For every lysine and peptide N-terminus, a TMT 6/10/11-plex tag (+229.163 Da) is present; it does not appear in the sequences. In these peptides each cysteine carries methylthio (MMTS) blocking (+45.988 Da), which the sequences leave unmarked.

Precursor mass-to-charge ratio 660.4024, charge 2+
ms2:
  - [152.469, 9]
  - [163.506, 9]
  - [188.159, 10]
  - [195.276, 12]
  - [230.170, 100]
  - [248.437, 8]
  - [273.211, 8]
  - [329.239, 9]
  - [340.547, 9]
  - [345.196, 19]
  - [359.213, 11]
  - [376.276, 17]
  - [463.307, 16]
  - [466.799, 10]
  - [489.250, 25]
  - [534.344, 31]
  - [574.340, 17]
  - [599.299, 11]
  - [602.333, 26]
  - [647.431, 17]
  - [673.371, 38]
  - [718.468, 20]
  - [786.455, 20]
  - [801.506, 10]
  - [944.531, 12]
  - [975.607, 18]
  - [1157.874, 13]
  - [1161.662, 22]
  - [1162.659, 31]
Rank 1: DGSIAIASK - 0.90
Modified residues: only the fixed ones | Formula: C52[13C]8H104N12[15N]2O18 | Error: +3.1 ppm | Intensity explained: 68% | Bond coverage: 7 of 8 | Measured neutral mass: 1318.790 Da
Peaks accounted for: 230.17 [whole tag], 345.20 [b1], 376.28 [y1], 463.31 [y2], 489.25 [b3], 534.34 [y3], 574.34 [a4], 602.33 [b4], 647.43 [y4], 673.37 [b5], 718.47 [y5], 786.46 [b6], 944.53 [b8], 975.61 [y8]

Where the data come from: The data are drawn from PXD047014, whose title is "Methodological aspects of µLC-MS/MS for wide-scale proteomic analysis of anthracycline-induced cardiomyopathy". The origin of the sample is Oryctolagus cuniculus. Recorded for this sample: strain: New Zealand White; material: left ventricular myocardium; tmt channels: daunorubicin-treated and saline control, 3 animals each. Digestion enzyme: trypsin. Instrument = Q Exactive; fragmentation = HCD.